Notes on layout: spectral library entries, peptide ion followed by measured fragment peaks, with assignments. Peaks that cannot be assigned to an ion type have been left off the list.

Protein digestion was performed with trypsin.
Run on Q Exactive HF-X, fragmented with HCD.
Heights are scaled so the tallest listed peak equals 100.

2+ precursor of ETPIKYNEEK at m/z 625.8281
129.104 35 y1-H2O
130.088 9 y1-NH3
147.115 17 y1
183.152 25 internal-PI-CO
203.106 17 a2
211.147 10 internal-PI
213.090 14 b2-H2O
231.100 9 b2
258.149 13 y2-H2O
276.160 15 y2
310.143 7 b3-H2O
510.779 100 y8²⁺
519.251 8 y4
561.309 11 y9²⁺
616.820 44 p-H2O²⁺
682.313 25 y5
810.412 30 y6
923.492 7 y7
1020.552 33 y8
Assignment confidence: firm

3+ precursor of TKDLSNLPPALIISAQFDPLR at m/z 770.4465
101.073 18 imm Q
120.083 15 imm F
175.122 17 y1
199.184 13 internal-LI-CO
201.126 12 internal-LS
227.179 9 internal-LI
385.261 88 y3
492.328 12 internal-PPALI
500.289 20 y4
519.294 14 b10²⁺
567.318 10 b11-NH3²⁺
575.835 28 b11²⁺
605.410 9 internal-PPALII
623.865 8 b12-NH3²⁺
632.378 14 b12²⁺
647.361 36 y5
772.434 25 b7
775.421 42 y6
846.459 44 y7
933.491 100 y8
1037.573 23 b10
1046.579 53 y9
1150.664 46 b11
1159.661 14 y10
1263.755 26 b12
Assignment confidence: firm

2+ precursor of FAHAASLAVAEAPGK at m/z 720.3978
110.073 33 imm H
120.083 7 imm F
129.104 11 y1-H2O
147.115 14 y1
204.138 9 y2
209.106 21 internal-AH
280.144 7 internal-AHA
301.191 100 y3
338.165 6 b3-H2O
356.176 52 b3
372.229 26 y4
427.215 26 b4
470.260 7 b10²⁺
498.252 17 b5
501.273 7 y5
572.311 12 y6
585.288 7 b6
611.342 54 y13²⁺
671.383 7 y7
680.365 7 b7-H2O
698.370 7 b7
742.421 11 y8
769.411 16 b8
868.482 13 b9
939.516 7 b10
942.536 19 y10
1013.576 32 y11
1068.566 9 b11
1084.611 26 y12
1139.600 12 b12
Assignment confidence: firm

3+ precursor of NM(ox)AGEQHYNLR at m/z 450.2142
110.073 61 imm H
136.078 75 imm Y
175.122 31 y1
262.090 19 b2
351.694 18 y5²⁺
402.252 24 y3
508.756 100 y8²⁺
544.276 70 y9²⁺
565.318 66 y4
702.380 28 y5
Assignment confidence: firm